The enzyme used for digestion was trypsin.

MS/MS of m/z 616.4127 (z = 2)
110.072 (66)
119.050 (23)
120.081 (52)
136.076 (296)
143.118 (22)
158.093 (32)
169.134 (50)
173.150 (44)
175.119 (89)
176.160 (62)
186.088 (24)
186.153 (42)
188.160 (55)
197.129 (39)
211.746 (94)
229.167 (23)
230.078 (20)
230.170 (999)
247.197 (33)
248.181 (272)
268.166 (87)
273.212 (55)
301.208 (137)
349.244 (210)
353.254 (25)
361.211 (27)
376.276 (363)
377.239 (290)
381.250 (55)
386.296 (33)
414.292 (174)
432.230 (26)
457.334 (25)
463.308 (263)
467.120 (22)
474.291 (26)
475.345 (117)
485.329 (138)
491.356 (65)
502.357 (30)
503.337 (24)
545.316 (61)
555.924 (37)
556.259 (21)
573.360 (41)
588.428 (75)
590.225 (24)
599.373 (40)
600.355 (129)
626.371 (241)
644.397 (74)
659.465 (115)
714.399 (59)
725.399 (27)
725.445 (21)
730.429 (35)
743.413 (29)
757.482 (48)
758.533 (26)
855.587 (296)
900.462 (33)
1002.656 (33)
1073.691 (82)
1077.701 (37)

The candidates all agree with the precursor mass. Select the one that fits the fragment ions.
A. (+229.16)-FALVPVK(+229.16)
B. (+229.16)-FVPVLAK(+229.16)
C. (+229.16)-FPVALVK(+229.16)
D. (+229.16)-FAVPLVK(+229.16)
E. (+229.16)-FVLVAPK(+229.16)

(C)
Number of matched b and y ions: 5 for A, 5 for B, 11 for C, 7 for D and 3 for E.

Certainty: high
Fragment ions: 120.08 -> Imm-F, 230.17 -> whole tag, 268.17 -> internal PVA, 349.24 -> a1, 376.28 -> y1, 377.24 -> b1, 381.25 -> internal PVAL, 457.33 -> y2-H2O, 474.29 -> b2, 475.35 -> y2, 573.36 -> b3, 588.43 -> y3, 644.40 -> b4, 659.47 -> y4, 757.48 -> b5, 758.53 -> y5, 855.59 -> y6